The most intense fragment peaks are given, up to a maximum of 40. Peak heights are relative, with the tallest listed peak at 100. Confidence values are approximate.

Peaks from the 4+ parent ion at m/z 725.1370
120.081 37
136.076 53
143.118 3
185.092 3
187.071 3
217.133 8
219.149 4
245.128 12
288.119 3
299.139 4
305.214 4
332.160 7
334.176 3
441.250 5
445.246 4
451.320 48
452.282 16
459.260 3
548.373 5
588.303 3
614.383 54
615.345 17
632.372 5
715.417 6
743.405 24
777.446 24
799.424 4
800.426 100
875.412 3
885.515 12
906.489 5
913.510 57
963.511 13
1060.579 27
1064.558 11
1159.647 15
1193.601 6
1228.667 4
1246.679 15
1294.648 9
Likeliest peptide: (+304.21)-FYQGIFVSPFLTETGEYYK(+304.21) - very high, 99%
PTMs: a TMTpro tag on the N-terminus and a TMTpro tag on K19; Bond coverage: 16 of 18; Measured neutral mass: 2896.519 Da; Order not shown by the fragments: P9-L11
Assignments: b4 800.426, b5 913.510, y2 614.383, imm. Y 136.076, y1 451.320, imm. F 120.081, b6 1060.579, y3 777.446, b3 743.405, b2 615.345, b1 452.282, b8 1246.679, b7 1159.647, y5 963.511, a5 885.515, int(PF) 245.128, y6 1064.558, y8 1294.648, int(PF-CO) 217.133, int(SPF) 332.160, y7 1193.601, y4 906.489, b8-H2O 1228.667, whole tag 305.214, int(SPFL) 445.246, int(PFLT) 459.260, int(ETG) 288.119, int(GE) 187.071, int(FVS) 334.176, int(SP) 185.092, y7-H2O++ 588.303

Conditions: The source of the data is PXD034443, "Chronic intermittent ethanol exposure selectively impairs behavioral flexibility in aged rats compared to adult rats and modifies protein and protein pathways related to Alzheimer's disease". The sample was taken from Rattus norvegicus. Experimental condition: material: hippocampus; time: aged (70 weeks old at start); tmt mix: ethanol gavage and water gavage rats; fraction: 5. Enzymatic digestion was performed using trypsin. Mass spectrometer used: Q Exactive HF.